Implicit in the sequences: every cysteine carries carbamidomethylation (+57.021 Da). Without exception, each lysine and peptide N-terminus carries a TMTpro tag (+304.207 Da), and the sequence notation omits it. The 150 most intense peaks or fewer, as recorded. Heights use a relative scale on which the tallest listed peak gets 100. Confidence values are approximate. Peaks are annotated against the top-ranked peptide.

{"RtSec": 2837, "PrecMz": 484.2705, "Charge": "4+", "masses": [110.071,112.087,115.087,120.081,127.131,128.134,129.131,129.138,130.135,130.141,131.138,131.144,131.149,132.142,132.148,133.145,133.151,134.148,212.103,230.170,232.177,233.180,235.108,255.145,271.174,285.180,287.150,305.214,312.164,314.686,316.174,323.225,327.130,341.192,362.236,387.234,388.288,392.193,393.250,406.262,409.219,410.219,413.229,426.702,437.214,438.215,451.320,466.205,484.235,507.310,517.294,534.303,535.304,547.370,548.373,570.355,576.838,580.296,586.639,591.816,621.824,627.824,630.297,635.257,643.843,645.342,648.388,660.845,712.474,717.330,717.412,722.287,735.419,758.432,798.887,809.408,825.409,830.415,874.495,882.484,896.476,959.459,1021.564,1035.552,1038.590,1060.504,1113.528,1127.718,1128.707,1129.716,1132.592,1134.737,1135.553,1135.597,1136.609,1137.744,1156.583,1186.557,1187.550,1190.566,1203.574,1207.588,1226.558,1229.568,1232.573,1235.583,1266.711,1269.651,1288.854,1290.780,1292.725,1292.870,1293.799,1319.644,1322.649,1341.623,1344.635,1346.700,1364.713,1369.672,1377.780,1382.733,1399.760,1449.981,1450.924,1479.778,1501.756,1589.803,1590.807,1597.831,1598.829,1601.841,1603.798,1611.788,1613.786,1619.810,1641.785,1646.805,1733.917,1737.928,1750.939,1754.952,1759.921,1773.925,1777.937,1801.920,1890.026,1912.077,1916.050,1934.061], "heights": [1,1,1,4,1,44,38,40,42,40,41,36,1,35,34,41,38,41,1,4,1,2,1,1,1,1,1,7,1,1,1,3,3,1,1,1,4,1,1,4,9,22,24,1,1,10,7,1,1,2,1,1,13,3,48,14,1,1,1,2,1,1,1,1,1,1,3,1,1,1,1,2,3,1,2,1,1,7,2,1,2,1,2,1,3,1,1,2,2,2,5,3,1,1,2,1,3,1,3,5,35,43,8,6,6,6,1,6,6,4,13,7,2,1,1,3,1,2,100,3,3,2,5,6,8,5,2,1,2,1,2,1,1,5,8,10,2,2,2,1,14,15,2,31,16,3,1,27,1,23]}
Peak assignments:
- y1 +K, 451.320
- y2 +P, 548.373
- y5 +PND(na), 896.476
- y8^2+ +SFR, 643.843
- y9 +I, 1399.760
- b1 +T, 406.262
- b2 +E, 535.304
- b3 +I, 648.388
- b4 +S, 735.419
- b5 +F, 882.484
- b6 +R, 1038.590
- y6-NH3, 1035.552
- y7-NH3^2+, 591.816
- y8-NH3, 1269.651
- y9-NH3, 1382.733
- b2-H2O, 517.294
- b4-H2O, 717.412
- b6-NH3, 1021.564
- b9-NH3, 1369.672
- a2, 507.310
- p, 1934.061
- imm. R-NH3, 112.087
- imm. F, 120.081
- tag ion, 305.214
- tag reporter, 127.131
- tag reporter, 128.134
- tag reporter, 129.131
- tag reporter, 129.138
- tag reporter, 130.135
- tag reporter, 130.141
- tag reporter, 131.138
- tag reporter, 131.144
- tag reporter, 131.149
- tag reporter, 132.142
- tag reporter, 132.148
- tag reporter, 133.145
- tag reporter, 133.151
- tag reporter, 134.148
Proposed sequence: TEISFRPNDPK, carrying a sodium ion in place of a proton (+21.982 Da) at an undetermined site (90%)
Protein match: Sodium/potassium-transporting ATPase subunit beta-1 (Atp1b1, P07340)
Residues: 86-96
Taxon: Rattus norvegicus

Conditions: Taxon: Rattus norvegicus. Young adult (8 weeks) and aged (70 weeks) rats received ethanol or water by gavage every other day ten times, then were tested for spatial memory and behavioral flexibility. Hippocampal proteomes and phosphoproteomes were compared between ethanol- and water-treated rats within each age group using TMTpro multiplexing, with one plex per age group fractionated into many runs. Cleavage enzyme: trypsin. The instrument used was Q Exactive HF.